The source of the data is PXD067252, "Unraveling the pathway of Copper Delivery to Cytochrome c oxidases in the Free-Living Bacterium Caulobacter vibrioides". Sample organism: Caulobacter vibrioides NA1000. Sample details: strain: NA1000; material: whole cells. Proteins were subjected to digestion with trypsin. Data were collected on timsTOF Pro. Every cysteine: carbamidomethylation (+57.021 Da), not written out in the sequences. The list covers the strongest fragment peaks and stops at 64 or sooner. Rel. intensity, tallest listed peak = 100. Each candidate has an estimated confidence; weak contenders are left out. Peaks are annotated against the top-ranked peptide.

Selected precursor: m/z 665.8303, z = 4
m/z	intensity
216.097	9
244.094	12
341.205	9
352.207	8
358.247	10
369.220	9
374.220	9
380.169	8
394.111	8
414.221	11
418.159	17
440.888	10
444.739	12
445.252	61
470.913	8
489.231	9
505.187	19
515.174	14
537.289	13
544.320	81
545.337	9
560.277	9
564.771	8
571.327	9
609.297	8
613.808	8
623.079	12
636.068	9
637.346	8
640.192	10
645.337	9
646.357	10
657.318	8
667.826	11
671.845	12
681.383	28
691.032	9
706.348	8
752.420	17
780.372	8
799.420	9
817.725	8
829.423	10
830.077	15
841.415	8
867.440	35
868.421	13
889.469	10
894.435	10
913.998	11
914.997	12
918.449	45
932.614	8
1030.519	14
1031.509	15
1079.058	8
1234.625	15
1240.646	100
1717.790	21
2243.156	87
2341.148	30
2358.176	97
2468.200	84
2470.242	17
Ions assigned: 216.097 -> internal SQ | 244.094 -> internal QD | 358.247 -> internal KKT | 374.220 -> y4 | 414.221 -> y12³⁺ | 418.159 -> b4 | 445.252 -> y5 | 505.187 -> b5 | 544.320 -> y6 | 560.277 -> internal PLYDA | 681.383 -> y7 | 752.420 -> y8 | 829.423 -> y23³⁺ | 867.440 -> y9 | 1030.519 -> y10 | 1234.625 -> y23-H2O²⁺ | 1240.646 -> y12 | 2243.156 -> y21 | 2341.148 -> y22-NH3 | 2358.176 -> y22 | 2468.200 -> b24-H2O
Suggested sequence: SSQDSSDQDLKKTPLYDAHVAAGAR, almost certain, 99%
Modifications: none; Formula: C111H178N34O42; Monoisotopic mass: 2659.2838 Da; Matched intensity: 61%; Backbone bonds with an ion: 12 of 24; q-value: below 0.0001; From protein: aminomethyltransferase (gcvT, A0A0H3CD57); Organism: Caulobacter vibrioides